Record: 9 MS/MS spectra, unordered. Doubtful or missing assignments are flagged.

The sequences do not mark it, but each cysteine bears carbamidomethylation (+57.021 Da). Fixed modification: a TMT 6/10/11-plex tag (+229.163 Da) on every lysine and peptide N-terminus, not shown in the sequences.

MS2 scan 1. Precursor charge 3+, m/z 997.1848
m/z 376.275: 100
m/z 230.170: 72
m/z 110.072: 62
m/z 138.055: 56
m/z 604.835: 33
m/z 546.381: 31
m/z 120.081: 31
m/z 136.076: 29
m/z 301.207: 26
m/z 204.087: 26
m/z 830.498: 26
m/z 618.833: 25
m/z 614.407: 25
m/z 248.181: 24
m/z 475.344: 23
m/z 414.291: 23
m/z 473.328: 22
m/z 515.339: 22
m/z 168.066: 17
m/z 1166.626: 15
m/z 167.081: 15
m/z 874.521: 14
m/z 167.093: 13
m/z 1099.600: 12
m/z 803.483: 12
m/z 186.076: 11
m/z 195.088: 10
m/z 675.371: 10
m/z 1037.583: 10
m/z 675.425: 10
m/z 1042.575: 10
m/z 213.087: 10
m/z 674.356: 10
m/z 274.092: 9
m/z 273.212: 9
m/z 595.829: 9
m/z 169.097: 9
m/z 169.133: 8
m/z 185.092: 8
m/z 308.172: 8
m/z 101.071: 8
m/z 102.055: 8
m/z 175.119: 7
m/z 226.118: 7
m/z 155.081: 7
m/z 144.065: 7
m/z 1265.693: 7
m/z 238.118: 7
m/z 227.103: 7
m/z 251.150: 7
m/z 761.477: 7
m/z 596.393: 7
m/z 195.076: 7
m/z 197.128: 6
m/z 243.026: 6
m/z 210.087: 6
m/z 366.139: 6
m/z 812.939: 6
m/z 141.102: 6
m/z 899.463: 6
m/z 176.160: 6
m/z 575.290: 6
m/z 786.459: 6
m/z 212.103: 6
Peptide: AITVFS(ph)PDGHLFQVEYAQEAVK picked at isotope +2 0.99
Mods: phosphorylation on S6
Molecular formula: C129[13C]8H210N29[15N]2O41P
Intensity explained: 67%
Matched peaks: imm(Q) at 101.071 | imm(E) at 102.055 | imm(H) at 110.072 | imm(F) at 120.081 | imm(Y) at 136.076 | int. GH-CO at 167.093 | int. PD-CO at 185.092 | int. GH at 195.088 | int. PD at 213.087 | tag ion at 230.170 | int. HL at 251.150 | a1 at 273.212 | b1 at 301.207 | int. GHL at 308.172 | y1 at 376.275 | b2 at 414.291 | y2 at 475.344 | b3 at 515.339 | y3 at 546.381 | b4-H2O at 596.393 | b4 at 614.407 | b10-H3PO4++ at 618.833 | b11-H3PO4++ at 675.371 | y4 at 675.425 | b5 at 761.477 | y5-NH3 at 786.459 | y5 at 803.483 | b13-H3PO4++ at 812.939 | b6-H3PO4 at 830.498 | y6 at 874.521 | y7 at 1037.583 | b8-H3PO4 at 1042.575 | b9-H3PO4 at 1099.600 | y8 at 1166.626 | y9 at 1265.693

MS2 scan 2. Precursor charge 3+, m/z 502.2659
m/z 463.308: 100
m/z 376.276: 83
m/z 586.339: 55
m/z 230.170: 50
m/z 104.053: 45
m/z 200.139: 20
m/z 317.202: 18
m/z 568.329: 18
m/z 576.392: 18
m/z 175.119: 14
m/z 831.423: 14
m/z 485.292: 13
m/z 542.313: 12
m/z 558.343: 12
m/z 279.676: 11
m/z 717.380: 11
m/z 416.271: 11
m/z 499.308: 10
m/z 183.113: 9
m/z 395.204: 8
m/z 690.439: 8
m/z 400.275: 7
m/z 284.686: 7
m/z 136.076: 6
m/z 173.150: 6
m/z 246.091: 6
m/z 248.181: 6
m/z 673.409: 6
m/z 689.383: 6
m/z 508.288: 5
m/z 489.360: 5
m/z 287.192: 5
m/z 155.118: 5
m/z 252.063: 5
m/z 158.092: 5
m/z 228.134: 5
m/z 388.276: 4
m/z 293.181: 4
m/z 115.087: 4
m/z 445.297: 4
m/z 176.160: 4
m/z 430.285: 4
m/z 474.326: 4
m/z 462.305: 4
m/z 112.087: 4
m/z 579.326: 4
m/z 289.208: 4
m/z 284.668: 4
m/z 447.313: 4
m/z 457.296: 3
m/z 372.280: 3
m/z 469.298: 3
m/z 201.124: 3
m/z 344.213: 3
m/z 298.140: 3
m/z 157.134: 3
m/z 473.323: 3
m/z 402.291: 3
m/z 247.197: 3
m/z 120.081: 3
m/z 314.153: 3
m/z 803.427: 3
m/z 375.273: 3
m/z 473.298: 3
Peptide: SVS(ph)TMNLSK 0.90 / SVST(ph)MNLSK 0.10
The fragments leave the site open.
Mods: phosphorylation on S3
Molecular formula: C55[13C]8H112N13[15N]2O22PS
Intensity explained: 68%
Matched peaks, assuming the first: imm(M) at 104.053 | int. LS-H2O at 183.113 | int. NL-CO at 200.139 | int. LS at 201.124 | int. NL at 228.134 | tag ion at 230.170 | int. MN at 246.091 | a1 at 289.208 | b1 at 317.202 | y1 at 376.276 | a2 at 388.276 | b2 at 416.271 | y2-H2O at 445.297 | y2 at 463.308 | b3-H3PO4 at 485.292 | y3 at 576.392 | b4-H3PO4 at 586.339 | y4-NH3 at 673.409 | y4 at 690.439 | b5-H3PO4 at 717.380 | b6-H3PO4 at 831.423

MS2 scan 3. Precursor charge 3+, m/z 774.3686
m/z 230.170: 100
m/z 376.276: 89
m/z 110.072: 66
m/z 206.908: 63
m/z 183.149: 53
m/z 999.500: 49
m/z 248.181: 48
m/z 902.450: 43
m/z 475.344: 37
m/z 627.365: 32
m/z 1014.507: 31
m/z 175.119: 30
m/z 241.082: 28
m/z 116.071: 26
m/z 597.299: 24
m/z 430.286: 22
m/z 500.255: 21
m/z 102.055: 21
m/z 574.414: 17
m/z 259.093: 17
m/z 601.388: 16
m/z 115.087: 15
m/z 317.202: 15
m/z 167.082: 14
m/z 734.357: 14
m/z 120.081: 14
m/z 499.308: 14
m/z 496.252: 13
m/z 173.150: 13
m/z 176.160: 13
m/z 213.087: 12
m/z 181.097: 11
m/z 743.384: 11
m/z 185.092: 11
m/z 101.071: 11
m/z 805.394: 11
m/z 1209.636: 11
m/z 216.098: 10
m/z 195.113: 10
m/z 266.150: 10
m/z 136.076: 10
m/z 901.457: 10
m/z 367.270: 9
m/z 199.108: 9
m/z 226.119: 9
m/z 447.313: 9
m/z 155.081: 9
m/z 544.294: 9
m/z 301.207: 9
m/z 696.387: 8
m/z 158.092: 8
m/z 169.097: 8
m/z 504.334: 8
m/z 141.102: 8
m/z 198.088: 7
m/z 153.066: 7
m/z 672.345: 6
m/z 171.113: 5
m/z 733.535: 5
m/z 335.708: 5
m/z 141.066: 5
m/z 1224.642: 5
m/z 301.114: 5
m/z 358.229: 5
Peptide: SLS(ph)QSQGDPLPPAHTGTYR 0.75 / SLSQS(ph)QGDPLPPAHTGTYR 0.15
The fragments leave the site open.
Matched peaks, assuming the first: imm(Q) at 101.071 | imm(H) at 110.072 | imm(Y) at 136.076 | y1-NH3 at 158.092 | y1 at 175.119 | tag ion at 230.170 | int. PPA at 266.150 | int. QGD at 301.114 | b1 at 317.202 | b2 at 430.286 | y4 at 496.252 | b3-H3PO4 at 499.308 | y9++ at 500.255 | b4-H3PO4 at 627.365 | y6 at 734.357 | y7 at 805.394 | y8 at 902.450 | y9 at 999.500 | b8-H3PO4 at 1014.507 | y11 at 1209.636 | b10-H3PO4 at 1224.642

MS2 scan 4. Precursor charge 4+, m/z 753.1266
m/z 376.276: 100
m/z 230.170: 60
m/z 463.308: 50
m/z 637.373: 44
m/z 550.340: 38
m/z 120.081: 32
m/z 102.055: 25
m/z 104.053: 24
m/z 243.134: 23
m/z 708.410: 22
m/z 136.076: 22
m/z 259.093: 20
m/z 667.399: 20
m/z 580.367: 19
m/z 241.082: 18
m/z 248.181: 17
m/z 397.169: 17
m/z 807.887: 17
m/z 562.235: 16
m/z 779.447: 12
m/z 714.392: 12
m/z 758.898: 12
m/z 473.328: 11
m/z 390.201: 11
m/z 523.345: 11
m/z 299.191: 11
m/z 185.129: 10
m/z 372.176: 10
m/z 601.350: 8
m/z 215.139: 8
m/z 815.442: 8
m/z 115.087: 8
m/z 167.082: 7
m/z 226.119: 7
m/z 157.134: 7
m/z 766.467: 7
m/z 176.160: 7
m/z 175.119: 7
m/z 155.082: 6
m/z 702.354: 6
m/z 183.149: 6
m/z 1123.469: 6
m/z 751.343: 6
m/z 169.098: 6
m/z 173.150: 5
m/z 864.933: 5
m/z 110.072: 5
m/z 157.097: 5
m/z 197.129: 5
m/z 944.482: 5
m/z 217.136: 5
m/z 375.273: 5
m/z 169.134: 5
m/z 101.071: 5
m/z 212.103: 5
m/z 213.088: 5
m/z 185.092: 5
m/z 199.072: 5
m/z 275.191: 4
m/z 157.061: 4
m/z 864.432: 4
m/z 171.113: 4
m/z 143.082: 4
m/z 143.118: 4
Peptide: no peptide assigned

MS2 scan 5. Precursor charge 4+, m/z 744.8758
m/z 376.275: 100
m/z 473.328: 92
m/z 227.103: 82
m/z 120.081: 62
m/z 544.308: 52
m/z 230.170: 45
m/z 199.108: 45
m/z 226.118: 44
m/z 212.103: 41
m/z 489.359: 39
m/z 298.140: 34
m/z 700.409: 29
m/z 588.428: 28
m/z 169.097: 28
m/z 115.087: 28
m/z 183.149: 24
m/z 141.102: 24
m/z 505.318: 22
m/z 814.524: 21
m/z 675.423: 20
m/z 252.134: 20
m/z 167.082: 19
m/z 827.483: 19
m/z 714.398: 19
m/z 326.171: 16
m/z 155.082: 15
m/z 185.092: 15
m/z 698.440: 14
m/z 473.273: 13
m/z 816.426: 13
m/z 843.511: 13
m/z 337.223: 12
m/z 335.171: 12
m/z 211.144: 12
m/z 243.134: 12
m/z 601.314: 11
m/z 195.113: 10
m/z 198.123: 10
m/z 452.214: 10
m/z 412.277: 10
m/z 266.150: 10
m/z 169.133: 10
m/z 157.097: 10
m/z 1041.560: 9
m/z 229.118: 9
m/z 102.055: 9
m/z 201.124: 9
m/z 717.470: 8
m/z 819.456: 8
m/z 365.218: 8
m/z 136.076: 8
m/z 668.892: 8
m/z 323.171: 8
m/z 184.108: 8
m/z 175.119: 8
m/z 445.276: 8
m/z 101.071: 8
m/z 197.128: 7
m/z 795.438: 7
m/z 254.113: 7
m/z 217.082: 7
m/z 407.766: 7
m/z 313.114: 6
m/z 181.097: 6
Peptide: not identified

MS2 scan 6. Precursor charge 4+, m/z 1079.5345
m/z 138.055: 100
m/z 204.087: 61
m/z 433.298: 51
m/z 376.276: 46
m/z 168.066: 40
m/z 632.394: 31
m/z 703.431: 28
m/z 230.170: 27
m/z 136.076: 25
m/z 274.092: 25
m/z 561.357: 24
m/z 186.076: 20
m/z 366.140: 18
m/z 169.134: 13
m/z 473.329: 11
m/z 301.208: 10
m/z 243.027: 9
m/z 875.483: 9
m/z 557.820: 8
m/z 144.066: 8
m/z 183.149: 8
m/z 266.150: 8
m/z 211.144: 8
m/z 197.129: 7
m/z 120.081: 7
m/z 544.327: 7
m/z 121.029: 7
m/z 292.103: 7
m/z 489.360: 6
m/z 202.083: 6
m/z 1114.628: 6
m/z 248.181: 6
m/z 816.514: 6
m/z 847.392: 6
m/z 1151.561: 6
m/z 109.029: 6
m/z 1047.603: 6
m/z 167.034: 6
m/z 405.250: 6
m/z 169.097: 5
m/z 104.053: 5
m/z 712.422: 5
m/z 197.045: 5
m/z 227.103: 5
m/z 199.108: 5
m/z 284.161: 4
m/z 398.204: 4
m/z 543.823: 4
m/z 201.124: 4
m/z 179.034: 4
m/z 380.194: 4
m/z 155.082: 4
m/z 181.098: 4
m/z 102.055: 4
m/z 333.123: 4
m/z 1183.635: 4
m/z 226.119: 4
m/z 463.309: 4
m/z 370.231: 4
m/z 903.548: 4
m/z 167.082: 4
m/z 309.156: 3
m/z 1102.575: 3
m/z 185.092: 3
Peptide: unassigned

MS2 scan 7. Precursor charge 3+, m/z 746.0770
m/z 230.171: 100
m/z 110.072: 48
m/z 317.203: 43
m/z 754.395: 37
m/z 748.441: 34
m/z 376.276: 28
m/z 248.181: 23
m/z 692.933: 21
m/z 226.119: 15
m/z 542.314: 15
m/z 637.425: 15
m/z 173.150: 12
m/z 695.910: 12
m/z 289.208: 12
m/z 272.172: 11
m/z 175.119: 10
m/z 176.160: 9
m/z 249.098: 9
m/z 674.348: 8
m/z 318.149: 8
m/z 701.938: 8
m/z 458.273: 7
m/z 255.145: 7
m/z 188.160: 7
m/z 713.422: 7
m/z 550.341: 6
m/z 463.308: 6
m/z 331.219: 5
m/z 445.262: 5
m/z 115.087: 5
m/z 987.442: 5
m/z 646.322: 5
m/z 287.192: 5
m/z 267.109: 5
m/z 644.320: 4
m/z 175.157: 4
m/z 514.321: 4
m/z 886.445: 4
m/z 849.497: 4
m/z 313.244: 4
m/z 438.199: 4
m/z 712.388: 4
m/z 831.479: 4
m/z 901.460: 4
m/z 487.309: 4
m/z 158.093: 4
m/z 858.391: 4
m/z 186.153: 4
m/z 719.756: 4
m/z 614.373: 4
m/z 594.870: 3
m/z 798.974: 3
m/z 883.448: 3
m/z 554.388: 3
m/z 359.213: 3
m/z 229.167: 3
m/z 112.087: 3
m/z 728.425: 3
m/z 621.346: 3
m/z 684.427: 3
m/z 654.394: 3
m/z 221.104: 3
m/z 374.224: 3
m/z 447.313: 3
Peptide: no reliable match

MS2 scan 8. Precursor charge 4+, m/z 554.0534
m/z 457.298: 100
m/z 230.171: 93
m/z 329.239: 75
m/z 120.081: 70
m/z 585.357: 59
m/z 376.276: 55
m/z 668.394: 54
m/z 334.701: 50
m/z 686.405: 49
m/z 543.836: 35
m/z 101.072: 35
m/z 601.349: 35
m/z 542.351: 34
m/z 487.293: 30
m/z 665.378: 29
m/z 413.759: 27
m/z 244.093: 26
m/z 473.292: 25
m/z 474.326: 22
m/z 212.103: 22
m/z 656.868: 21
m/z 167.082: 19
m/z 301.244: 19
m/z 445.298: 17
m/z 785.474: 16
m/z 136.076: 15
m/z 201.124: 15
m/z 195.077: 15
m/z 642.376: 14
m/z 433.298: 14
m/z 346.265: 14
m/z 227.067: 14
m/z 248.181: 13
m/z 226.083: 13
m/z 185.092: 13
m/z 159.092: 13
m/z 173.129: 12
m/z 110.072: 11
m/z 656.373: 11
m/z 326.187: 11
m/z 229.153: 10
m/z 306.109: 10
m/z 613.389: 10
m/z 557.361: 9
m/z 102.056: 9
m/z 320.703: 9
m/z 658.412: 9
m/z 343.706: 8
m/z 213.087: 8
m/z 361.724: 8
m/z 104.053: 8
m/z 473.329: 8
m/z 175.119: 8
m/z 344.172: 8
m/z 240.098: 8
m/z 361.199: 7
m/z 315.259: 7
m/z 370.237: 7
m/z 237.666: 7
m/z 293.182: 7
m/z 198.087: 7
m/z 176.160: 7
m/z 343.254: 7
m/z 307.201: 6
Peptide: VQQTVQDLFGRAPS(ph)K picked at isotope +1 0.99
Mods: phosphorylation on S14
Molecular formula: C89[13C]8H161N24[15N]2O30P
Intensity explained: 66%
Matched peaks: imm(Q) at 101.072 | imm(F) at 120.081 | int. TV-CO at 173.129 | int. TV at 201.124 | tag ion at 230.171 | int. QD at 244.093 | a1 at 301.244 | y4-H3PO4++ at 307.201 | b1 at 329.239 | int. FGR at 361.199 | y1 at 376.276 | y6-H3PO4++ at 413.759 | y2-H3PO4 at 445.298 | b2 at 457.298 | y7-H3PO4++ at 487.293 | y3-H3PO4 at 542.351 | y8-H3PO4++ at 543.836 | a3 at 557.361 | b3 at 585.357 | y9-H3PO4++ at 601.349 | y4-H3PO4 at 613.389 | a4 at 658.412 | y10-H3PO4++ at 665.378 | b4-H2O at 668.394 | b4 at 686.405 | b5 at 785.474

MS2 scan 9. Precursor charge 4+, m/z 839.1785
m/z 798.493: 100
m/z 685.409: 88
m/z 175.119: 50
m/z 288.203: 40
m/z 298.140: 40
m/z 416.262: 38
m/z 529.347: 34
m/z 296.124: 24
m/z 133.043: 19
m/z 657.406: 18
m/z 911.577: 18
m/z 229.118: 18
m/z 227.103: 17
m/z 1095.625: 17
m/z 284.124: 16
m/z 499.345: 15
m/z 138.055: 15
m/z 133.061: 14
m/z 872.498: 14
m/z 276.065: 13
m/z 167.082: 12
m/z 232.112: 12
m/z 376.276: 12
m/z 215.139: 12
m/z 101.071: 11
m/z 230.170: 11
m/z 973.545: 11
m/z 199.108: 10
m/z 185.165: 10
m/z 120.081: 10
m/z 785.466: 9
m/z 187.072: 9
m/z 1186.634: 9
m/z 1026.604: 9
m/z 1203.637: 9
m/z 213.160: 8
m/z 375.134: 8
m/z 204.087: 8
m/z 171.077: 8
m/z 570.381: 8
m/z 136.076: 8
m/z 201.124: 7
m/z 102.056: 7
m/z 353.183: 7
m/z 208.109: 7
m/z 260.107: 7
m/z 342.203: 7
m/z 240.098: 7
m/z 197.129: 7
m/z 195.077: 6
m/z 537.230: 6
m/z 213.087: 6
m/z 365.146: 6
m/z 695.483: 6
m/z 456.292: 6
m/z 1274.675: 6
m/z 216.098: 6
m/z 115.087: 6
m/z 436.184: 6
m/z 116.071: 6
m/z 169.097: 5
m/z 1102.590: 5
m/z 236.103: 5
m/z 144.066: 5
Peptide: unknown

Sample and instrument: Sample species: Homo sapiens. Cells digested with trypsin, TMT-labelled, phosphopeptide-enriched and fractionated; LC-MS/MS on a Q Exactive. The instrument used was Q Exactive.